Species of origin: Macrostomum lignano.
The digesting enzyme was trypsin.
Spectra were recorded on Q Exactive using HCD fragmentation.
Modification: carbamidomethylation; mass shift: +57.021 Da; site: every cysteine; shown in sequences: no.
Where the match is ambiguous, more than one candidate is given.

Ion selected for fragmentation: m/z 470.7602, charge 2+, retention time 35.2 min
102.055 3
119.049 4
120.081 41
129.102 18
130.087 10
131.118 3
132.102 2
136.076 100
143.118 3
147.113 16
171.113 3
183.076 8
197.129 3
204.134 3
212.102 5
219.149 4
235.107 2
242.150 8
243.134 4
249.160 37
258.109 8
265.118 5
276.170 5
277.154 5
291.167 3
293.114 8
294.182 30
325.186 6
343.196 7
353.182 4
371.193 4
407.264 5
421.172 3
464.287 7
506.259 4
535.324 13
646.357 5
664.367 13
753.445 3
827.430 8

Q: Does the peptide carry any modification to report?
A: No modifications to list.

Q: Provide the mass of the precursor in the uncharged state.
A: Taking the proton mass 1.00728 off the m/z and then multiplying by 2 gives 939.506 Da.

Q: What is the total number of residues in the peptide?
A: 8 residues.

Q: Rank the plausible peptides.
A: IYEAGLFK (99%)

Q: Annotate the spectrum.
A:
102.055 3 Imm-E
119.049 4 n/a
120.081 41 Imm-F
129.102 18 y1-H2O
130.087 10 y1-NH3
131.118 3 n/a
132.102 2 n/a
136.076 100 Imm-Y
143.118 3 int(GL-CO)
147.113 16 y1
171.113 3 int(GL)
183.076 8 n/a
197.129 3 n/a
204.134 3 n/a
212.102 5 n/a
219.149 4 n/a
235.107 2 n/a
242.150 8 int(AGL)
243.134 4 n/a
249.160 37 a2
258.109 8 int(EAG)
265.118 5 int(YE-CO)
276.170 5 y2-H2O
277.154 5 b2
291.167 3 n/a
293.114 8 int(YE)
294.182 30 y2
325.186 6 n/a
343.196 7 n/a
353.182 4 n/a
371.193 4 int(EAGL)
407.264 5 y3
421.172 3 int(YEAG)
464.287 7 y4
506.259 4 n/a
535.324 13 y5
646.357 5 y6-H2O
664.367 13 y6
753.445 3 n/a
827.430 8 y7

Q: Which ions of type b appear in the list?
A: b2.

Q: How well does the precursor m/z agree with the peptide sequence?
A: theoretical_mz=470.7606; error=-0.8 ppm.

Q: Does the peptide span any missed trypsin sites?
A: There are none.